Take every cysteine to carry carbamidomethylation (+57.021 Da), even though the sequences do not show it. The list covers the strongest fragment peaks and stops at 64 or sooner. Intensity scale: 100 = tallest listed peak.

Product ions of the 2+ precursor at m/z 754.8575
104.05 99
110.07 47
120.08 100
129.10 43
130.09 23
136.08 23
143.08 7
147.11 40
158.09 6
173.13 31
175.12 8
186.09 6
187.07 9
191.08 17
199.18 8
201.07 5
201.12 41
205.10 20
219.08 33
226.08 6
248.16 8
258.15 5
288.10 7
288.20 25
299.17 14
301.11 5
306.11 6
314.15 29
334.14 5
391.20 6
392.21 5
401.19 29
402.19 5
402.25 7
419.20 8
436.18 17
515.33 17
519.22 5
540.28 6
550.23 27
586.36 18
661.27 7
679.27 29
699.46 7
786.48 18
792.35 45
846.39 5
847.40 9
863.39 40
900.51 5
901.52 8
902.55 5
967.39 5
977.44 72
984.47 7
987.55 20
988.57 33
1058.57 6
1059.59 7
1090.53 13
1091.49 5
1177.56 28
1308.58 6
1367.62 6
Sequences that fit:
1) LSMSINALENCEK	high, 99%
Modifications: only the fixed ones; Molecular formula: C61H105N17O23S2; Theoretical neutral mass: 1507.7011 Da; Matched intensity: 61%; Bonds covered: 10 of 12; Organism: Helicobacter pylori; Neutral mass: 1507.700 Da; Order taken from the database: L1-S2, C11-E12
Identified fragments: 104.05: M immonium, 129.10: y1-H2O, 130.09: y1-NH3, 147.11: y1, 158.09: int NA-CO, 173.13: a2, 186.09: int NA, 191.08: int SM-CO, 201.07: int SM-H2O, 201.12: b2, 219.08: int SM, 258.15: y2-H2O, 288.10: int SMS-H2O, 299.17: int INA, 306.11: int SMS, 314.15: b3-H2O, 391.20: a4, 401.19: b4-H2O, 402.19: b4-H2O 13C, 419.20: b4, 436.18: y3, 550.23: y4, 661.27: y5-H2O, 679.27: y5, 792.35: y6, 863.39: y7, 977.44: y8, 1090.53: y9, 1177.56: y10, 1308.58: y11

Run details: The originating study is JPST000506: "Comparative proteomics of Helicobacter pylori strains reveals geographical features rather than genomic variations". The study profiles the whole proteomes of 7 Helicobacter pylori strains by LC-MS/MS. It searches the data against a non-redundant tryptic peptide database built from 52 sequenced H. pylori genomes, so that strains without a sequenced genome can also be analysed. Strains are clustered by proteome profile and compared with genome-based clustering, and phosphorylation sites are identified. Sample conditions: organism: Helicobacter pylori. Proteins were subjected to digestion with trypsin.